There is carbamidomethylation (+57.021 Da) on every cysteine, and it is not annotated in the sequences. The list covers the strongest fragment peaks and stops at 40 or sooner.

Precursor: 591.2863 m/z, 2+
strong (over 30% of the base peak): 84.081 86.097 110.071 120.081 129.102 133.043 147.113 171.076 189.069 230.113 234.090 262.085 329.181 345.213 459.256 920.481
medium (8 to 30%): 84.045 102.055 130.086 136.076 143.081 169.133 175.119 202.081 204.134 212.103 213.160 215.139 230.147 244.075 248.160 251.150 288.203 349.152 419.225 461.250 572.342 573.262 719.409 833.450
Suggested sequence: CTSNFLNPTK [firm]
Formula: C50H80N14O17S; Calculated monoisotopic mass: 1180.5547 Da; Error: +2.9 ppm; Intensity explained: 59%; Cleavages seen: 8 of 9; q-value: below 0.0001; From protein: Sortilin (Sort1, Q6PHU5); Measured neutral mass: 1180.558 Da
Peak identities: 84.081 [immonium K-NH3], 86.097 [immonium L/I], 120.081 [immonium F], 129.102 [y1-H2O], 130.086 [y1-NH3], 133.043 [a1], 147.113 [y1], 202.081 [internal-SN], 212.103 [internal-NP], 230.147 [y2-H2O], 234.090 [a2], 244.075 [b2-H2O], 248.160 [y2], 262.085 [b2], 345.213 [y3], 349.152 [internal-SNF], 459.256 [y4], 572.342 [y5], 719.409 [y6], 833.450 [y7], 920.481 [y8]

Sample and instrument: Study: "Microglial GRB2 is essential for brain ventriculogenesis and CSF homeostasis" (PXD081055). The biological source of the sample is Mus musculus. The protease here was trypsin. How were the spectra acquired? On Q Exactive Plus, using HCD.